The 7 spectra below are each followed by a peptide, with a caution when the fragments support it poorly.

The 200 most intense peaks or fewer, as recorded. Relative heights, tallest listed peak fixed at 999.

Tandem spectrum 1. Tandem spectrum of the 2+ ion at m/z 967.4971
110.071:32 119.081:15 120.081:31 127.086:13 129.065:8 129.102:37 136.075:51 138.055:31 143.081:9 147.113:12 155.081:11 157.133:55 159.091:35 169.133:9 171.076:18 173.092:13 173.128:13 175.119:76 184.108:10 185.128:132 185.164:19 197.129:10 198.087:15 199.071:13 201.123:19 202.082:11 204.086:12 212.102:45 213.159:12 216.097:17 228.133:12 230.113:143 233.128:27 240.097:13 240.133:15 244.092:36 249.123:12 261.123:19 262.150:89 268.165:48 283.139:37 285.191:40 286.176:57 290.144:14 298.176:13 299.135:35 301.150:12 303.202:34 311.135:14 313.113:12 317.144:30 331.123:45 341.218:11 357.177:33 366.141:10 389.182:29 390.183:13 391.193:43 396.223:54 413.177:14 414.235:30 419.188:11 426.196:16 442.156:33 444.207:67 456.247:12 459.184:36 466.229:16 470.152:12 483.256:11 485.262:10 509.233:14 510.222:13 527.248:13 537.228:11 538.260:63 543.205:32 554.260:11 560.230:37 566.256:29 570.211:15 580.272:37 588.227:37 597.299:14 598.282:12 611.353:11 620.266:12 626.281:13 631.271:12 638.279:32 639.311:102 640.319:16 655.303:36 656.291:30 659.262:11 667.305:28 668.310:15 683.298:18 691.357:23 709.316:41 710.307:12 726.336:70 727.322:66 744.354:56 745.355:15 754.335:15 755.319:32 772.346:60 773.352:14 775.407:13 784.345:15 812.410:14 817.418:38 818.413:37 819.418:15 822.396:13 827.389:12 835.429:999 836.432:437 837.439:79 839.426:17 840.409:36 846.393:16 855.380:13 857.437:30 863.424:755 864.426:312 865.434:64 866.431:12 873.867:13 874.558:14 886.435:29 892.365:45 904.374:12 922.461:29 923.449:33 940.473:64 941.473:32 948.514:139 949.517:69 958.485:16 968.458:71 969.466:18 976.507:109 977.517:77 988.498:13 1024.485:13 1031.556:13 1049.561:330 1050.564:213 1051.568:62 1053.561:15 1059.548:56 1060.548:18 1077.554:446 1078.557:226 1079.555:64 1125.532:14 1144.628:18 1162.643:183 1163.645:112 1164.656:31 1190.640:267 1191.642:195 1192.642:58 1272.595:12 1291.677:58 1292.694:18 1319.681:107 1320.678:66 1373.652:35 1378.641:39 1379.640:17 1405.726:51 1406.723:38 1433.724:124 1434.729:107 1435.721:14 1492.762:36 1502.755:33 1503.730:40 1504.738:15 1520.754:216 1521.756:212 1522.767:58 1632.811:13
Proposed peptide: LATQSNEITIPVT[Formyl]FESR
Match probability: 80%
Neutral mass: 1932.980 Da
Interpreted peaks:
175.119 y1
262.150 y2
391.193 y3
538.260 y4
667.305 y5
863.424 y7
976.507 y8
1077.554 y9
1190.640 y10
1319.681 y11
1433.724 y12
1520.754 y13
185.128 b2
286.176 b3
414.235 b4
744.354 b7
857.437 b8
958.485 b9
846.393 y7-NH3
1059.548 y9-H2O
1502.755 y13-H2O
1503.730 y13-NH3
268.165 b3-H2O
396.223 b4-H2O
483.256 b5-H2O
597.299 b6-H2O
598.282 b6-NH3
726.336 b7-H2O
727.322 b7-NH3
839.426 b8-H2O
840.409 b8-NH3
940.473 b9-H2O
1053.561 b10-H2O
157.133 a2
155.081 AT-H2O internal
169.133 PV-CO internal
173.092 AT internal
197.129 PV internal
198.087 QS-H2O internal
202.082 SN internal
212.102 TQ-H2O internal
216.097 QS internal
230.113 TQ internal
244.092 NE internal
283.139 ATQ-H2O internal
299.135 TQS-H2O internal
301.150 ATQ internal
313.113 SNE-H2O internal
317.144 TQS internal
331.123 SNE internal
357.177 NEI internal
444.207 SNEI internal
459.184 QSNE internal
120.081 imm(F)
668.310 y5+i
745.355 b7+i
864.426 y7+i
865.434 y7+2i
866.431 y7+3i
941.473 b9-H2O+i
977.517 y8+i
1060.548 y9-H2O+i
1078.557 y9+i
1079.555 y9+2i
1191.642 y10+i
1192.642 y10+2i
1320.678 y11+i
1434.729 y12+i
1435.721 y12+2i
1504.738 y13-NH3+i
1521.756 y13+i
1522.767 y13+2i

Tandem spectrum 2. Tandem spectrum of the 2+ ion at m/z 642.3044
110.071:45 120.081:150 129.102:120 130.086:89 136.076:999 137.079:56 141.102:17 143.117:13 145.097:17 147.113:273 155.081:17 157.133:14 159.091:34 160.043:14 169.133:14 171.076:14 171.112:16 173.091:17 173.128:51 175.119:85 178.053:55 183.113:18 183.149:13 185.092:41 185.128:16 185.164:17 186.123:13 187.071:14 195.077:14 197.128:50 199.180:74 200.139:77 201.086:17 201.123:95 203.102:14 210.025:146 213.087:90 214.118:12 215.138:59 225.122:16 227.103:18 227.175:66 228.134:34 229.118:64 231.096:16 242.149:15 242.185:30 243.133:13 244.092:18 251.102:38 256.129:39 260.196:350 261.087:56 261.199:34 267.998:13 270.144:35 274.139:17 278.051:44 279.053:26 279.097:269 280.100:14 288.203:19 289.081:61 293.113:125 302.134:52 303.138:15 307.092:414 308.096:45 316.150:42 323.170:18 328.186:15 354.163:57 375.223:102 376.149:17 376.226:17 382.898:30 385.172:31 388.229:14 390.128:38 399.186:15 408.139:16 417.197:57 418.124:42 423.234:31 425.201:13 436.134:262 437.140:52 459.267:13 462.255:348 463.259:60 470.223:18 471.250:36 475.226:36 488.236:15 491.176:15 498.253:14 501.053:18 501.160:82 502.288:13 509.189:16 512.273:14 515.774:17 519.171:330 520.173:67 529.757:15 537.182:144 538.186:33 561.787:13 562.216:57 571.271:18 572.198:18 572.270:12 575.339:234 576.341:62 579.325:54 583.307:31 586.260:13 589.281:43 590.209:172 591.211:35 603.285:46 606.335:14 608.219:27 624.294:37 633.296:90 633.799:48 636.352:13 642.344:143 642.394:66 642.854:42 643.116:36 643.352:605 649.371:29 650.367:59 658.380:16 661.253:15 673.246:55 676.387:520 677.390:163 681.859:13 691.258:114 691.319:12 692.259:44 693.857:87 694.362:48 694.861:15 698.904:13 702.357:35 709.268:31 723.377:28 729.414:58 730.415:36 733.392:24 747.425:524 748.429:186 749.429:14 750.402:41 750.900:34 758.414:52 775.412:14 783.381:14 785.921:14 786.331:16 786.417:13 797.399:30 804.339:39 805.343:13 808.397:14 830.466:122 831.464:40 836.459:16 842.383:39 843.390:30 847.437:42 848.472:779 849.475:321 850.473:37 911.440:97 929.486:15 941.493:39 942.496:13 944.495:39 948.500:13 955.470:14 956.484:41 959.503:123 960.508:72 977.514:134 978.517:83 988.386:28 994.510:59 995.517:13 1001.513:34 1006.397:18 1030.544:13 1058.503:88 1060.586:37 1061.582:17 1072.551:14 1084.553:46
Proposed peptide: [Formyl]-DYETATLSDIK
Match probability: 85%
Modifications: formylation on the N-terminus
Bonds covered: 9 of 10
Neutral mass: 1282.594 Da
Order not shown by the fragments: D1-Y2
Interpreted peaks:
147.113 y1
260.196 y2
375.223 y3
462.255 y4
575.339 y5
676.387 y6
747.425 y7
848.472 y8
977.514 y9
307.092 b2
436.134 b3
537.182 b4
608.219 b5
709.268 b6
129.102 y1-H2O
130.086 y1-NH3
242.185 y2-H2O
658.380 y6-H2O
729.414 y7-H2O
830.466 y8-H2O
959.503 y9-H2O
561.787 y10-H2O(2+)
289.081 b2-H2O
418.124 b3-H2O
519.171 b4-H2O
590.209 b5-H2O
691.258 b6-H2O
804.339 b7-H2O
1006.397 b9-H2O
279.097 a2
408.139 a3
509.189 a4
633.296 prec-H2O(2+)
145.097 TA-CO internal
155.081 TA-H2O internal
173.091 TA internal
173.128 LS-CO internal
183.113 LS-H2O internal
197.128 TL-H2O internal
201.123 LS internal
203.102 ET-CO internal
213.087 ET-H2O internal
215.138 TL internal
229.118 DI internal
231.096 ET internal
256.129 TAT-H2O internal
274.139 TAT internal
293.113 YE internal
302.134 ETA internal
316.150 LSD internal
417.197 TLSD internal
136.076 imm(Y)
137.079 imm(Y)+i
261.199 y2+i
280.100 a2+i
303.138 ETA internal+i
308.096 b2+i
376.226 y3+i
437.140 b3+i
463.259 y4+i
520.173 b4-H2O+i
538.186 b4+i
576.341 y5+i
591.211 b5-H2O+i
633.799 prec-H2O(2+)+i
677.390 y6+i
692.259 b6-H2O+i
730.415 y7-H2O+i
748.429 y7+i
749.429 y7+2i
805.343 b7-H2O+i
831.464 y8-H2O+i
849.475 y8+i
850.473 y8+2i
960.508 y9-H2O+i
978.517 y9+i

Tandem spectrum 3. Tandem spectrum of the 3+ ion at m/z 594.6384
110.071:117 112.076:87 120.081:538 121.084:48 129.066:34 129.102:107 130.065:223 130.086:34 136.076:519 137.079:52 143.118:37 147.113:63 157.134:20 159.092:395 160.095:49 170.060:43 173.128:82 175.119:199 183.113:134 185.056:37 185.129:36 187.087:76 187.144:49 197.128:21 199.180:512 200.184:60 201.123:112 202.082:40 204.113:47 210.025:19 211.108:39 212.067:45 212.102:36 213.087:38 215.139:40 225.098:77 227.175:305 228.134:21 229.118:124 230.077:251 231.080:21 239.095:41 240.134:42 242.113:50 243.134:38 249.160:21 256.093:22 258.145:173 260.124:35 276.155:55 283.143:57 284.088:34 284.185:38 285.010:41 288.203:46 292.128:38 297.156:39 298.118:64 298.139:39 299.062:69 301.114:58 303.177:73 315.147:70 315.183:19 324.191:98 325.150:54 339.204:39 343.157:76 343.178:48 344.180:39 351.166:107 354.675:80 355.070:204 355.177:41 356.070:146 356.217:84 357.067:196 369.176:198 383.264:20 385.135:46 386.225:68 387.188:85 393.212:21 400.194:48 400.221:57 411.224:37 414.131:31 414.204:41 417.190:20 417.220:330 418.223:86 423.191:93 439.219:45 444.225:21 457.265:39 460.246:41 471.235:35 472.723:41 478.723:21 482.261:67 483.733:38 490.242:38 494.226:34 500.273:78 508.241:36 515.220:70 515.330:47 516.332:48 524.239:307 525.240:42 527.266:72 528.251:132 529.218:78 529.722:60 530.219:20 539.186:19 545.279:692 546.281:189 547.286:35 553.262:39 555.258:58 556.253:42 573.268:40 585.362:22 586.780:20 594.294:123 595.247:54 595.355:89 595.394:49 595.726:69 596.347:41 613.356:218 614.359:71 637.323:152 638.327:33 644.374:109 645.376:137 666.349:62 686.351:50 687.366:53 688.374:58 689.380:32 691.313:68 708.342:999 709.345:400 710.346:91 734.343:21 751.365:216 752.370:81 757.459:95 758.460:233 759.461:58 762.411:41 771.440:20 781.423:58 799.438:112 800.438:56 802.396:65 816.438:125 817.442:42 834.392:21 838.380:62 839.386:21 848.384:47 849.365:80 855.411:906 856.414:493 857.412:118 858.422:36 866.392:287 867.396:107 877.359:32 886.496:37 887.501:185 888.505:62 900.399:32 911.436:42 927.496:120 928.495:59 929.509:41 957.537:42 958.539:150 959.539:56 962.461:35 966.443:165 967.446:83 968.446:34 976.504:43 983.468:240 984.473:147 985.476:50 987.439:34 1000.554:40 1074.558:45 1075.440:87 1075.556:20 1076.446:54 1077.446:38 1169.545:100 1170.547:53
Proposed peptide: LLETK[Formyl]WQFYQNQR
Match probability: 50%
Other candidates: LLET[Formyl]KWQFYQNQR (prob. 40%)
Neutral mass: 1780.893 Da
Interpreted peaks, assuming the first:
175.119 y1
303.177 y2
417.220 y3
545.279 y4
708.342 y5
354.675 y5(2+)
855.411 y6
983.468 y7
1169.545 y8
227.175 b2
356.217 b3
457.265 b4
613.356 b5
799.438 b6
400.221 b6(2+)
927.496 b7
1074.558 b8
400.194 y3-NH3
527.266 y4-H2O
528.251 y4-NH3
691.313 y5-NH3
838.380 y6-NH3
966.443 y7-NH3
781.423 b6-H2O
199.180 a2
585.362 a5
771.440 a6
215.139 LE-CO internal
240.134 TK[Formyl]-H2O internal
243.134 LE internal
258.145 TK[Formyl] internal
292.128 YQ internal
315.147 WQ internal
315.183 K[Formyl]W-CO internal
343.178 K[Formyl]W internal
344.180 LET internal
369.176 ETK[Formyl]-H2O internal
387.188 ETK[Formyl] internal
444.225 TK[Formyl]W internal
471.235 K[Formyl]WQ internal
500.273 LETK[Formyl] internal
573.268 ETK[Formyl]W internal
120.081 imm(F)
136.076 imm(Y)
159.092 imm(W)
121.084 imm(F)+i
137.079 imm(Y)+i
160.095 imm(W)+i
200.184 a2+i
355.177 y5(2+)+i
418.223 y3+i
546.281 y4+i
547.286 y4+2i
614.359 b5+i
709.345 y5+i
710.346 y5+2i
800.438 b6+i
839.386 y6-NH3+i
856.414 y6+i
857.412 y6+2i
858.422 y6+3i
928.495 b7+i
967.446 y7-NH3+i
968.446 y7-NH3+2i
984.473 y7+i
985.476 y7+2i
1075.556 b8+i
1170.547 y8+i

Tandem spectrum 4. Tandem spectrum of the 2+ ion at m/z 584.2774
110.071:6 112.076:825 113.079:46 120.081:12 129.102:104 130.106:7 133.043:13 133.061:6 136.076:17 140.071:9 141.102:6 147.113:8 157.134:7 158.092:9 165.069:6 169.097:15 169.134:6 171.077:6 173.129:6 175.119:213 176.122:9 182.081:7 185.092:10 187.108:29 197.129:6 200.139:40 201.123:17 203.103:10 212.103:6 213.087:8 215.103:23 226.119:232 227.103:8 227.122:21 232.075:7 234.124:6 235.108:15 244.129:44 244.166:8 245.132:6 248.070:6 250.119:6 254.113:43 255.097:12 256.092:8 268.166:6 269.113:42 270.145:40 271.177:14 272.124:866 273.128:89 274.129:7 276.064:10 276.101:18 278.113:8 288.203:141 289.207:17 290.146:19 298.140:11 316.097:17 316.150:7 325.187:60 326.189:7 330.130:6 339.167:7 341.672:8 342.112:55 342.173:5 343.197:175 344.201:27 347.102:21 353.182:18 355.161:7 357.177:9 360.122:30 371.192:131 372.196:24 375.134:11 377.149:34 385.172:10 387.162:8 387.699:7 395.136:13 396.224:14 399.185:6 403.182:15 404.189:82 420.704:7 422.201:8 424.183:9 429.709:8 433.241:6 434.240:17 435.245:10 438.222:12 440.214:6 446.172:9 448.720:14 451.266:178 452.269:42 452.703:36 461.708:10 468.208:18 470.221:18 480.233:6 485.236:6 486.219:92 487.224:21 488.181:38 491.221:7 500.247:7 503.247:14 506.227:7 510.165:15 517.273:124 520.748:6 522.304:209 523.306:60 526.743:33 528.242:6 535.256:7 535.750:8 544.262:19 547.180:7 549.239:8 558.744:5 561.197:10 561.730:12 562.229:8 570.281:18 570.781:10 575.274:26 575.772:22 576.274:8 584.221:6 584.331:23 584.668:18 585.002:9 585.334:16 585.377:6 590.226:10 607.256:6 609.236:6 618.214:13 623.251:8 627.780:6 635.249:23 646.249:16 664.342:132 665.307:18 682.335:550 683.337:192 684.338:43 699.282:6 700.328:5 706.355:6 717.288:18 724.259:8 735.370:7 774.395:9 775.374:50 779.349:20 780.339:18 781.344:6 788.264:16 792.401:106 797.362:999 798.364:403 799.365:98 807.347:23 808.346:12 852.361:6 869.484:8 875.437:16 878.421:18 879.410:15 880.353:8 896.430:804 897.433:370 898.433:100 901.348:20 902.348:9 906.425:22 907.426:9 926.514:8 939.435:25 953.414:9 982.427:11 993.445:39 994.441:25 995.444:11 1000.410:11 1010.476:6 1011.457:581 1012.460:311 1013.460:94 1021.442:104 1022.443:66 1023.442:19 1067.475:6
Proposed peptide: K[Formyl]DVDC[Carbamidomethyl]AYLR
Match probability: 60%
Other candidates: [Formyl]-KDVDC[Carbamidomethyl]AYLR (prob. 25%)
Neutral mass: 1166.540 Da
Interpreted peaks, assuming the first:
175.119 y1
288.203 y2
451.266 y3
522.304 y4
682.335 y5
341.672 y5(2+)
797.362 y6
399.185 y6(2+)
896.430 y7
448.720 y7(2+)
1011.457 y8
506.227 y8(2+)
272.124 b2
371.192 b3
486.219 b4
646.249 b5
717.288 b6
880.353 b7
158.092 y1-NH3
271.177 y2-NH3
434.240 y3-NH3
665.307 y5-NH3
779.349 y6-H2O
780.339 y6-NH3
878.421 y7-H2O
879.410 y7-NH3
254.113 b2-H2O
255.097 b2-NH3
353.182 b3-H2O
468.208 b4-H2O
699.282 b6-H2O
129.102 a1
244.129 a2
343.197 a3
852.361 a7
575.274 prec-H2O(2+)
187.108 DV-CO internal
215.103 DV internal
232.075 C[Carbamidomethyl]A internal
235.108 AY internal
248.070 DC[Carbamidomethyl]-CO internal
276.064 DC[Carbamidomethyl] internal
330.130 DVD internal
347.102 DC[Carbamidomethyl]A internal
375.134 VDC[Carbamidomethyl] internal
395.136 C[Carbamidomethyl]AY internal
446.172 VDC[Carbamidomethyl]A internal
510.165 DC[Carbamidomethyl]AY internal
133.043 imm(C(cam))
136.076 imm(Y)
130.106 a1+i
176.122 y1+i
245.132 a2+i
273.128 b2+i
274.129 b2+2i
289.207 y2+i
342.173 y5(2+)+i
344.201 a3+i
372.196 b3+i
435.245 y3-NH3+i
452.269 y3+i
487.224 b4+i
523.306 y4+i
575.772 prec-H2O(2+)+i
576.274 prec-H2O(2+)+2i
683.337 y5+i
684.338 y5+2i
781.344 y6-NH3+i
798.364 y6+i
799.365 y6+2i
897.433 y7+i
898.433 y7+2i
1012.460 y8+i
1013.460 y8+2i

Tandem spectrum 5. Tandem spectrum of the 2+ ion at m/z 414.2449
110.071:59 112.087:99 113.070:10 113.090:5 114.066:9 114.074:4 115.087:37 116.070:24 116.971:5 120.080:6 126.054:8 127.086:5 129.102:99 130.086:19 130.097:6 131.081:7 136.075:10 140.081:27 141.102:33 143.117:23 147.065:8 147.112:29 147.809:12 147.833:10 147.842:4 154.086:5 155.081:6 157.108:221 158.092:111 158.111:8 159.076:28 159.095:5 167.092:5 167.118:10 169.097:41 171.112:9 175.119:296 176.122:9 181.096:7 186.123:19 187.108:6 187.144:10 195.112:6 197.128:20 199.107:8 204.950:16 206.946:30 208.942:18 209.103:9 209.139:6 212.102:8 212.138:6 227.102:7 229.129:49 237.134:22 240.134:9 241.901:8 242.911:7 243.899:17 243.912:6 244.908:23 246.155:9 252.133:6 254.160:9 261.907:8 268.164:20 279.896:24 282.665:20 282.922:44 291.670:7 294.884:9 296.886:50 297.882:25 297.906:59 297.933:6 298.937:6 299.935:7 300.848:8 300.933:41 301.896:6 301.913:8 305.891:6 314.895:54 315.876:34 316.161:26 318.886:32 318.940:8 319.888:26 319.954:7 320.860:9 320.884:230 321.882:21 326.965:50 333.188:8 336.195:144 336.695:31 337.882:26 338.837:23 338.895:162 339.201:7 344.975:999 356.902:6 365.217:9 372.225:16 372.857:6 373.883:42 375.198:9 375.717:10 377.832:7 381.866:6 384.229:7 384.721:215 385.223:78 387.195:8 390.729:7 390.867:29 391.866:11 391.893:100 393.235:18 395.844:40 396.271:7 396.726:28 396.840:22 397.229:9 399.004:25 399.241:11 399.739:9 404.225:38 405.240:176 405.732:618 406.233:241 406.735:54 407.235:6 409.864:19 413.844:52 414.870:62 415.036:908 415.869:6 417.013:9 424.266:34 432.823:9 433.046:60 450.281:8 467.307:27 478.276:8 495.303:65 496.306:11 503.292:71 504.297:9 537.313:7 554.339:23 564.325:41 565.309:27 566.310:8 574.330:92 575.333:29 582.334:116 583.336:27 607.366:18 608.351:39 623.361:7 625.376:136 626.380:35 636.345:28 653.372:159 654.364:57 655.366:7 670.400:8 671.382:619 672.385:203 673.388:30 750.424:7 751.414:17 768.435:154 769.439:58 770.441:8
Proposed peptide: RPAVASAR
Match probability: 99%
Modifications: none
Bonds covered: 7 of 7
Neutral mass: 826.475 Da
Order not shown by the fragments: none
Interpreted peaks:
175.119 y1
246.155 y2
333.188 y3
404.225 y4
503.292 y5
574.330 y6
671.382 y7
336.195 y7(2+)
254.160 b2
424.266 b4
495.303 b5
582.334 b6
291.670 b6(2+)
653.372 b7
157.108 y1-H2O
158.092 y1-NH3
229.129 y2-NH3
316.161 y3-NH3
387.195 y4-NH3
237.134 b2-NH3
478.276 b5-NH3
564.325 b6-H2O
565.309 b6-NH3
282.665 b6-H2O(2+)
636.345 b7-NH3
396.271 a4
467.307 a5
554.339 a6
625.376 a7
405.240 prec-H2O(2+)
405.732 prec-NH3(2+)
131.081 AS-CO internal
141.102 PA-CO internal
143.117 AV-CO internal
159.076 AS internal
169.097 PA internal
171.112 AV internal
268.164 PAV internal
339.201 PAVA internal
112.087 imm(R-NH3)
113.090 imm(R-NH3)+i
158.111 y1-H2O+i
159.095 y1-NH3+i
176.122 y1+i
336.695 y7(2+)+i
406.233 prec-NH3(2+)+i
406.735 prec-NH3(2+)+2i
407.235 prec-NH3(2+)+3i
496.306 b5+i
504.297 y5+i
566.310 b6-NH3+i
575.333 y6+i
583.336 b6+i
626.380 a7+i
672.385 y7+i
673.388 y7+2i

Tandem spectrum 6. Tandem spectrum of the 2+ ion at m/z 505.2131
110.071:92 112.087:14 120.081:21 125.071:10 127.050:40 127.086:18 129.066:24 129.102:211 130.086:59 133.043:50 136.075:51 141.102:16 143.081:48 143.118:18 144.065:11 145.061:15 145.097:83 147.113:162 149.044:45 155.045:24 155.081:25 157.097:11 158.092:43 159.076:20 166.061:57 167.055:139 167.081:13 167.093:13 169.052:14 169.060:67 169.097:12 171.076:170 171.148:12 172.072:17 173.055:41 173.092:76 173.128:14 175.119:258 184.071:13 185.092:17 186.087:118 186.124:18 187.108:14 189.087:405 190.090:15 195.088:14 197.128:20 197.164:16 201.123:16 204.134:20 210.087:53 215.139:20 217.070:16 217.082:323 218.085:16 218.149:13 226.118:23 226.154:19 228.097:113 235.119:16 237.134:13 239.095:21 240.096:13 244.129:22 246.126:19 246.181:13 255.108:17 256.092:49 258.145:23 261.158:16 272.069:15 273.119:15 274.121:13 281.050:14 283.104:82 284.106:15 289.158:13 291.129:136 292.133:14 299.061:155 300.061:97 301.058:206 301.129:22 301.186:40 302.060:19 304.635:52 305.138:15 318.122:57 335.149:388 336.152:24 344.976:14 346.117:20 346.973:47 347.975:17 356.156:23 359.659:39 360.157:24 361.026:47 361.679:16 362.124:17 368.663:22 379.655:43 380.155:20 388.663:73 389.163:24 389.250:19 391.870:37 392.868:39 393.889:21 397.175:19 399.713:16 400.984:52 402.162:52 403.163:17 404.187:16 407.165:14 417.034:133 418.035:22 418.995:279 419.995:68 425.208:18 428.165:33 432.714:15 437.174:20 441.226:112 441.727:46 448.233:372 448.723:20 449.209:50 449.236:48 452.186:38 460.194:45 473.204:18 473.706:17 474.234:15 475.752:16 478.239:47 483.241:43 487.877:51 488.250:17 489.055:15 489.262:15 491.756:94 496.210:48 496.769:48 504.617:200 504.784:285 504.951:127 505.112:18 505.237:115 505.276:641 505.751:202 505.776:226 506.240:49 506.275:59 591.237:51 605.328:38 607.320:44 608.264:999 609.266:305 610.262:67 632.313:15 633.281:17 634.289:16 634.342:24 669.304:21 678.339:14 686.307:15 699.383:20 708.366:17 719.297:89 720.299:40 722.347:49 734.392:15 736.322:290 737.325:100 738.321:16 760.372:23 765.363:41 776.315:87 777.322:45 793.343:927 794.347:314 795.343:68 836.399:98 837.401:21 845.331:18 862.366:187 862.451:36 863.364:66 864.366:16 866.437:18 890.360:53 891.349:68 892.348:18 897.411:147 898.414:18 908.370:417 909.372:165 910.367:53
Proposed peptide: TS[Formyl]GQC[Carbamidomethyl]LC[Carbamidomethyl]R
Match probability: 90%
Modifications: formylation on S2, carbamidomethylation on C5 and carbamidomethylation on C7
Bonds covered: 7 of 7
Neutral mass: 1008.412 Da
Order not shown by the fragments: none
Interpreted peaks:
175.119 y1
335.149 y2
448.233 y3
608.264 y4
304.635 y4(2+)
736.322 y5
368.663 y5(2+)
793.343 y6
397.175 y6(2+)
908.370 y7
217.082 b2
402.162 b4
158.092 y1-NH3
318.122 y2-NH3
591.237 y4-NH3
719.297 y5-NH3
776.315 y6-NH3
388.663 y6-NH3(2+)
890.360 y7-H2O
891.349 y7-NH3
256.092 b3-H2O
189.087 a2
496.210 prec-H2O(2+)
145.061 S[Formyl]G-CO internal
155.045 S[Formyl]G-H2O internal
173.055 S[Formyl]G internal
186.087 GQ internal
246.126 C[Carbamidomethyl]L-CO internal
274.121 C[Carbamidomethyl]L internal
346.117 GQC[Carbamidomethyl] internal
112.087 imm(R-NH3)
133.043 imm(C(cam))
190.090 a2+i
218.085 b2+i
305.138 y4(2+)+i
336.152 y2+i
389.163 y6-NH3(2+)+i
403.163 b4+i
449.236 y3+i
609.266 y4+i
720.299 y5-NH3+i
737.325 y5+i
738.321 y5+2i
777.322 y6-NH3+i
794.347 y6+i
795.343 y6+2i
892.348 y7-NH3+i
909.372 y7+i

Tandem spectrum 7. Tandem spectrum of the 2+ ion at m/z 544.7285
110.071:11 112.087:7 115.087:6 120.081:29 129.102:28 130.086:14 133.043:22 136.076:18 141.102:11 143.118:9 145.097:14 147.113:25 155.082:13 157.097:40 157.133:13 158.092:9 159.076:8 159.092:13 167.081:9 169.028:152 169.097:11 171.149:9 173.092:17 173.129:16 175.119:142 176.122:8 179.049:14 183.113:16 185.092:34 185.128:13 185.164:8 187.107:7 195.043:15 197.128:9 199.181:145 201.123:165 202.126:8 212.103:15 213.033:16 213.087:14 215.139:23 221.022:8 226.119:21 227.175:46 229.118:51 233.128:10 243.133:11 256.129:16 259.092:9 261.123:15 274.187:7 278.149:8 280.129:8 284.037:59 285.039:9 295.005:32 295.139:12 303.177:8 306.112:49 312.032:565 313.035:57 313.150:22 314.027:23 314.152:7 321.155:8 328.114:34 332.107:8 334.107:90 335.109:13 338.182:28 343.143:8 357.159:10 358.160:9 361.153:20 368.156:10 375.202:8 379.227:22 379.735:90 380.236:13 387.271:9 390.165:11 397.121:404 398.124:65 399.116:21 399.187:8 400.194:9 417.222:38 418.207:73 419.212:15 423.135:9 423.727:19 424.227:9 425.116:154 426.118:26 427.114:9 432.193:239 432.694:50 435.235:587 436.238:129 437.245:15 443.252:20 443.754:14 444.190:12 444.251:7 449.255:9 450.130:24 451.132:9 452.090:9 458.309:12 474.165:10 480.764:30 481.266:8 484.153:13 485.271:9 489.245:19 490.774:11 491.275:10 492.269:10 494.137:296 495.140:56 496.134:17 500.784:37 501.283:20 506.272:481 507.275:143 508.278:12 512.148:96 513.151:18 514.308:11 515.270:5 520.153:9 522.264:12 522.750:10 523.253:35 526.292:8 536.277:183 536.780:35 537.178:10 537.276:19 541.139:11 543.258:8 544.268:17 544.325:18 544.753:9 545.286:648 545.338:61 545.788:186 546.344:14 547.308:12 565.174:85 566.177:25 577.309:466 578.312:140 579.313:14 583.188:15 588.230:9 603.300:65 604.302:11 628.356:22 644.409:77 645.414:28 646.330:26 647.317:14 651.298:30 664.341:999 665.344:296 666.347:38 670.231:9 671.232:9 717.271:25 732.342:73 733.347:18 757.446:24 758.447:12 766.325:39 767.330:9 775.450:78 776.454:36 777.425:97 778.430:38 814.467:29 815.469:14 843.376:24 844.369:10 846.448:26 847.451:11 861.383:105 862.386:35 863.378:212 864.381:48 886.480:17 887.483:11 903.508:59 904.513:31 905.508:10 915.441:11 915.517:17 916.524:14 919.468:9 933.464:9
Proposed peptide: C[Trioxidation]C[Carbamidomethyl]ISAAPYR
Match probability: 90%
Modifications: trioxidation on C1 and carbamidomethylation on C2
Bonds covered: 7 of 8
Neutral mass: 1087.442 Da
Order not shown by the fragments: C1-C2
Interpreted peaks:
175.119 y1
338.182 y2
435.235 y3
506.272 y4
577.309 y5
664.341 y6
777.425 y7
312.032 b2
425.116 b3
512.148 b4
583.188 b5
158.092 y1-NH3
321.155 y2-NH3
417.222 y3-H2O
418.207 y3-NH3
489.245 y4-NH3
646.330 y6-H2O
647.317 y6-NH3
494.137 b4-H2O
565.174 b5-H2O
284.037 a2
397.121 a3
484.153 a4
141.102 AP-CO internal
159.076 SA internal
169.097 AP internal
173.129 IS-CO internal
183.113 IS-H2O internal
201.123 IS internal
233.128 PY-CO internal
261.123 PY internal
343.143 C[Carbamidomethyl]IS-H2O internal
361.153 C[Carbamidomethyl]IS internal
432.193 C[Carbamidomethyl]ISA internal
112.087 imm(R-NH3)
133.043 imm(C(cam))
136.076 imm(Y)
176.122 y1+i
202.126 IS internal+i
285.039 a2+i
313.035 b2+i
398.124 a3+i
419.212 y3-NH3+i
426.118 b3+i
436.238 y3+i
437.245 y3+2i
495.140 b4-H2O+i
507.275 y4+i
508.278 y4+2i
513.151 b4+i
566.177 b5-H2O+i
578.312 y5+i
579.313 y5+2i
665.344 y6+i
666.347 y6+2i
778.430 y7+i

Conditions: Organism(s): Homo sapiens. The digest was prepared with trypsin. The instrument was Orbitrap Fusion Lumos.